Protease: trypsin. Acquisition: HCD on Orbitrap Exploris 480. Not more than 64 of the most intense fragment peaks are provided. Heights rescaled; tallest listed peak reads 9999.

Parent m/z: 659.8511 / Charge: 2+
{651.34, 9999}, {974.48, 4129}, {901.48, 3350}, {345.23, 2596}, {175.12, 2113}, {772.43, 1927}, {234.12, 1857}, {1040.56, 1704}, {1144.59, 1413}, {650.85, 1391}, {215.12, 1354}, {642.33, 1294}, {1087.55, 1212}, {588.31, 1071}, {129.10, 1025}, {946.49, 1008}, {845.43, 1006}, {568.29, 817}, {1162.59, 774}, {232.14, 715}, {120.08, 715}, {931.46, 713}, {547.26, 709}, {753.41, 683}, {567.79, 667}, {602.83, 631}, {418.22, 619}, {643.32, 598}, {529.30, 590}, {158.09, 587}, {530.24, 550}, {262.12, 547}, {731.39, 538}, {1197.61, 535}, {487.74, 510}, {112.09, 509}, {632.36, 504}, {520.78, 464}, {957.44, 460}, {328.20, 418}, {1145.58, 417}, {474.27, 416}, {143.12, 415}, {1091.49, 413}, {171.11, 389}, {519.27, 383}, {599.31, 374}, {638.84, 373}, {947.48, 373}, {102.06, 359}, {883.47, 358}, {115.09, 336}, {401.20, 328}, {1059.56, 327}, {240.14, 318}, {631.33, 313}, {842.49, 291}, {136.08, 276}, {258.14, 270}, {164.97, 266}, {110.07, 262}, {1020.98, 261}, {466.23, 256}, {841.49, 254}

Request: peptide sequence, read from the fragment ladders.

The precursor, m/z 659.8511 with charge state 2+, has neutral mass 1317.688 Da.

The y ladder begins at 19.018 (water plus a proton) and is read from the C-terminus:
y1 175.12: +156.10 = R
y2 232.14: +57.02 = G
y3 345.23: +113.09 = L/I
y4 474.27: +129.04 = E
y5 588.31: +114.04 = N
y7 772.43: +184.12 = a gap (could be A + L/I, in either order)
y8 901.48: +129.05 = E
Taking the last y ion from MH+ leaves 417.21 = residues left unassigned

Start at 1.007 (a proton) and follow the b series from the N-terminus:
b2 262.12: +261.11 = a gap (could be F + N, in either order)
b3 418.22: +156.10 = R
b4 547.26: +129.04 = E
b6 731.39: +184.13 = a gap (could be A + L/I, in either order)
b7 845.43: +114.04 = N
b8 974.48: +129.05 = E
b9 1087.55: +113.07 = L/I
Remaining mass between the last b ion and MH+ - H2O: 213.13 = a gap (could be G + R, in either order)

Putting the steps together: {261.11}RE{184.13}NELGR. This is not a full sequence. L = Leu or Ile.

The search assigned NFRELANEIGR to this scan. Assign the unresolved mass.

Gap 261.11 -> NF (261.111)
Gap 184.13 -> LA (184.121)
Total: 1317.679 Da calculated, 1317.688 Da from the precursor.

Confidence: 0.99
Marked peaks: y1 = 175.12 | y2 = 232.14 | y3 = 345.23 | y4 = 474.27 | y5 = 588.31 | y7 = 772.43 | y8 = 901.48 | y9(2+) = 529.30 | y10(2+) = 602.83 | b2 = 262.12 | b3 = 418.22 | b4 = 547.26 | b6 = 731.39 | b7 = 845.43 | b8 = 974.48 | b8(2+) = 487.74 | b9 = 1087.55 | b10 = 1144.59 | y1-17 = 158.09 | y2-17 = 215.12 | y3-17 = 328.20 | y8-18 = 883.47 | y9-17 = 1040.56 | y9-17(2+) = 520.78 | b3-17 = 401.20 | b4-17 = 530.24 | b5-18 = 642.33 | b5-17 = 643.32 | b8-17 = 957.44 | a2 = 234.12 | a4 = 519.27 | prec-18(2+) = 650.85 | prec-17(2+) = 651.34 | internal-IG-28 = 143.12 | internal-IG = 171.11 | Imm-E = 102.06 | Imm-R-17 = 112.09 | Imm-F = 120.08